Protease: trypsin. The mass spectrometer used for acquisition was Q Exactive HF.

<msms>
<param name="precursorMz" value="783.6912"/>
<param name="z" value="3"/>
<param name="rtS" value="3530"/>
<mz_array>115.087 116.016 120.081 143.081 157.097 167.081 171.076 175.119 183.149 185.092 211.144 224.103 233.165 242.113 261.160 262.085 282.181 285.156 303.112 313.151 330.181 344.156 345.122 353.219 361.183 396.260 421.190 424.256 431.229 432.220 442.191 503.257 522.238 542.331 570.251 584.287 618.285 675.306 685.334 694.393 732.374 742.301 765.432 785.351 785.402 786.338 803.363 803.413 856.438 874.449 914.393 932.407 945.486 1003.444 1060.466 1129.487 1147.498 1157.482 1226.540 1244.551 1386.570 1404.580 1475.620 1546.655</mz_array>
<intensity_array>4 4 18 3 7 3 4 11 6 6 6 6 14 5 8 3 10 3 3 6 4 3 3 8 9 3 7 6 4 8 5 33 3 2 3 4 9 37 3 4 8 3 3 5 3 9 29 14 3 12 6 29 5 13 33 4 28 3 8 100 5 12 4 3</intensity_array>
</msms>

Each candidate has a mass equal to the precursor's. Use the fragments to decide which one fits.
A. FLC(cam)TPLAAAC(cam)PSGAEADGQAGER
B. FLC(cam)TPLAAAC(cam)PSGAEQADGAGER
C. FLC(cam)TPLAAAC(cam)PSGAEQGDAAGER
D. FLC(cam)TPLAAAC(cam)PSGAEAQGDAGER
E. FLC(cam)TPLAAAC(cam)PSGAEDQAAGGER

Answer: C, FLC(cam)TPLAAAC(cam)PSGAEQGDAAGER. Matched b and y fragment ions: 19 for A, 20 for B, 22 for C, 19 for D and 18 for E.

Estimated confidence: 99%
Explained peaks: internal AA-CO = 115.087, immonium F = 120.081, internal AA = 143.081, internal PS-CO = 157.097, internal PS-H2O = 167.081, y1 = 175.119, internal PL-CO = 183.149, internal PS = 185.092, internal PL = 211.144, internal PSG-H2O = 224.103, a2 = 233.165, internal PSG = 242.113, b2 = 261.160, internal C(cam)T = 262.085, internal PLA = 282.181, internal AAC(cam) = 303.112, internal PSGA = 313.151, y3-NH3 = 344.156, internal C(cam)PS = 345.122, internal PLAA = 353.219, y3 = 361.183, b3 = 421.190, internal PLAAA = 424.256, y4 = 432.220, internal PSGAE = 442.191, y5 = 503.257, b4 = 522.238, internal PSGAEQ = 570.251, internal PLAAAC(cam) = 584.287, y6 = 618.285, y7 = 675.306, b6 = 732.374, y8-H2O = 785.351, b7-H2O = 785.402, y8-NH3 = 786.338, y8 = 803.363, b7 = 803.413, b8-H2O = 856.438, b8 = 874.449, y9-H2O = 914.393, y9 = 932.407, b9 = 945.486, y10 = 1003.444, y11 = 1060.466, y12-H2O = 1129.487, y12 = 1147.498, y13-H2O = 1226.540, y13 = 1244.551, y14-H2O = 1386.570, y14 = 1404.580, y15 = 1475.620, y16 = 1546.655